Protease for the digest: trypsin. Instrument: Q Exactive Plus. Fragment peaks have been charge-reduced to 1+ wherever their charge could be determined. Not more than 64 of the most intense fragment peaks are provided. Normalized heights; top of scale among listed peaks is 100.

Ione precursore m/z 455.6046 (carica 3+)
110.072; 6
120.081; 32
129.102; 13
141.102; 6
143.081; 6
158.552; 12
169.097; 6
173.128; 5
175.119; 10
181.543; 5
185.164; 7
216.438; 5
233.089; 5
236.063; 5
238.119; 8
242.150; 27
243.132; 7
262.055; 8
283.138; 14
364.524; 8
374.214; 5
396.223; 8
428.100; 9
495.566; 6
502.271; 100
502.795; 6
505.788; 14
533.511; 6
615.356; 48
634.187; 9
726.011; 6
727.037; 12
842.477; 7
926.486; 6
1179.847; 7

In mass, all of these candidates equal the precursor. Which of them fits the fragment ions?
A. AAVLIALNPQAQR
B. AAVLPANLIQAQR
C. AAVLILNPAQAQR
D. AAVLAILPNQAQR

Answer: B (AAVLPANLIQAQR). b and y ions matched: 6 for A, 8 for B, 6 for C and 6 for D.

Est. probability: 99%
Ions assigned: PA-CO internal 141.102; b2 143.081; PA internal 169.097; y1 175.119; b3 242.150; PAN internal 283.138; y3 374.214; LPAN internal 396.223; y4 502.271; y9++ 505.788; y5 615.356; y7 842.477